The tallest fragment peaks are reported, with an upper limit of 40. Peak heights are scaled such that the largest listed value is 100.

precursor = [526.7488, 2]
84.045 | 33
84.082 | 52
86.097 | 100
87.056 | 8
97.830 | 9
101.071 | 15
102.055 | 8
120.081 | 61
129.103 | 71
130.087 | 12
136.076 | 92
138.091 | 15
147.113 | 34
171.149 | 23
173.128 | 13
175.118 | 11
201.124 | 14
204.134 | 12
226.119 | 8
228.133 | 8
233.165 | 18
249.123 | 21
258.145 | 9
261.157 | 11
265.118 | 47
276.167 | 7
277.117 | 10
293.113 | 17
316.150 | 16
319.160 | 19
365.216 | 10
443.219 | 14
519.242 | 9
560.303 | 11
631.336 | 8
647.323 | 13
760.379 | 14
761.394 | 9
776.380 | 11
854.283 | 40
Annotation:
mz,ion
84.045,imm(E-18)
84.082,imm(K-17)
86.097,imm(L/I)
101.071,imm(Q)
102.055,imm(E)
129.103,y1-18
130.087,y1-17
136.076,imm(Y)
147.113,y1
265.118,a2
293.113,b2
319.160,y2
560.303,y4
631.336,y5
760.379,y6
Shortlist:
1) YEEALQD(cam)K	more likely than not

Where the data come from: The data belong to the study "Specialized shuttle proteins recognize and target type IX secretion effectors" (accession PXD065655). In terms of species, the sample is from Flavobacterium johnsoniae. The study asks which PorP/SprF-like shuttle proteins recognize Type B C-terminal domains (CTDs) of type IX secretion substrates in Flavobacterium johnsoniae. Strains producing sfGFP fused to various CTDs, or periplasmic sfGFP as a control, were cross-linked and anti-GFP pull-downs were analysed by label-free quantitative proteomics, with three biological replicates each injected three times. Recorded for this sample: strain: CJ1827 (streptomycin-resistant derivative of ATCC 17061); material: cell lysate; medium: Casitone Yeast Extract (CYE); extract: anti-GFP co-immunoprecipitation after DSSO cross-linking. The protein sample was treated with trypsin for digestion. Spectra from Q Exactive Plus. Processing: isotope clusters collapsed and converted to charge 1; other peaks left as measured.